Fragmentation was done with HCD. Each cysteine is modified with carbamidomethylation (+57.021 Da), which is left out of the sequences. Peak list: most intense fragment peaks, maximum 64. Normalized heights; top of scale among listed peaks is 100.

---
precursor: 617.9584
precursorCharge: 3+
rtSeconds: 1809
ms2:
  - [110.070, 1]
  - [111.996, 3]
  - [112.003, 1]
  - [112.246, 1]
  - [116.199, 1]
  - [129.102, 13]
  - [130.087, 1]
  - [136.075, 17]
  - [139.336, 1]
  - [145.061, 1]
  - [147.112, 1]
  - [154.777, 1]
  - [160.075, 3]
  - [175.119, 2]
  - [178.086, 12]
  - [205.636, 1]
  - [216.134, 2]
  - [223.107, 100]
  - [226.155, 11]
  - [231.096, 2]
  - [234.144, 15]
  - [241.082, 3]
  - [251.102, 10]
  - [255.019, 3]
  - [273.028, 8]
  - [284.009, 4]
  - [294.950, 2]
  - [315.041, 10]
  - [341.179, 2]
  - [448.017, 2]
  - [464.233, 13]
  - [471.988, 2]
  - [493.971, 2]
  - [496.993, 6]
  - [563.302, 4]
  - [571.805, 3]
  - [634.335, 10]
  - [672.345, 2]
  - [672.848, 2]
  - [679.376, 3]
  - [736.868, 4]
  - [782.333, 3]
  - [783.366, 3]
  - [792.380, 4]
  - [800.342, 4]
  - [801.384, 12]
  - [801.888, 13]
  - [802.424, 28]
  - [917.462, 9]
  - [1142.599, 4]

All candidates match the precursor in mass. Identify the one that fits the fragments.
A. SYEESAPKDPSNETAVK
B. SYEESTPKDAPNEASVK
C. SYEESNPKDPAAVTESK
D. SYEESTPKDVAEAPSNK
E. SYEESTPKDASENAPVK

Candidate C: SYEESNPKDPAAVTESK.

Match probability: 0.99
Fragment ions: a2 = 223.107; y8 = 802.424; imm Y = 136.075; y2 = 234.144; y15^2 isotope = 801.888; y4 = 464.233; y1-H2O = 129.102; y15^2 = 801.384; internal PK = 226.155; b2 = 251.102; y6 = 634.335; y9 = 917.462; y5 = 563.302; y11 = 1142.599; y15-H2O^2 = 792.380; y14^2 = 736.868; y11^2 = 571.805; y13^2 isotope = 672.848; internal PKD = 341.179; y13^2 = 672.345; y2-H2O = 216.134; internal TE = 231.096; y1 = 147.112; y1-NH3 = 130.087